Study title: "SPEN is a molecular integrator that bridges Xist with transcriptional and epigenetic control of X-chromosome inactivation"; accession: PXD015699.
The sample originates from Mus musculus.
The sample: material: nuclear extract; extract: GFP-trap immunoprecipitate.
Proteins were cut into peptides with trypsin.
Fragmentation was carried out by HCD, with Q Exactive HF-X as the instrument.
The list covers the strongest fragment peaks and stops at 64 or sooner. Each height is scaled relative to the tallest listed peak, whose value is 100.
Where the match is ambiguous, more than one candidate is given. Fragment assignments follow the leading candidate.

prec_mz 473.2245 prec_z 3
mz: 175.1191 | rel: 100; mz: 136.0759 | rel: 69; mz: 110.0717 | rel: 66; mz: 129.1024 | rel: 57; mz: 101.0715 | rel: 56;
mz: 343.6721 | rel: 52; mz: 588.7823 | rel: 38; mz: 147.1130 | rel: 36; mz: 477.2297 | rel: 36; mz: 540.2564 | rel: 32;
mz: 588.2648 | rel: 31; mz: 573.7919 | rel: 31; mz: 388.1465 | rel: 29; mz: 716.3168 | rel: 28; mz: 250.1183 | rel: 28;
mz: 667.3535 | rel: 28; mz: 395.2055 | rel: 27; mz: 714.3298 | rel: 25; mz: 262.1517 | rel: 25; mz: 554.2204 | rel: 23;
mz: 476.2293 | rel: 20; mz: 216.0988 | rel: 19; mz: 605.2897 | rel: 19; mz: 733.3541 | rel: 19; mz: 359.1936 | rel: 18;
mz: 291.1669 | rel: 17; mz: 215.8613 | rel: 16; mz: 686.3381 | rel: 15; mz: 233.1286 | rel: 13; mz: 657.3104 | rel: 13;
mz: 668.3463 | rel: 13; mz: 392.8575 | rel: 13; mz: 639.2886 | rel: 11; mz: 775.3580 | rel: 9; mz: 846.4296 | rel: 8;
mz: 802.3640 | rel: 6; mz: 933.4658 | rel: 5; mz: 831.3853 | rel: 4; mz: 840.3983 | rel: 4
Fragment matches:
mz,ion
147.11,y1
291.17,y3
477.23,y5
605.29,y6
733.35,y7
846.43,y8
933.47,y9
388.15,b5
129.10,y1-H2O
588.26,y6-NH3
716.32,y7-NH3
554.22,b7-H2O
101.07,immonium Q
Best hit: SGGADPSLQQGEGSK
Match probability: 99%
Chemical formula: C56H92N18O25 | Precursor mass error: +2.5 ppm | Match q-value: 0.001 | Measured neutral mass: 1416.652 Da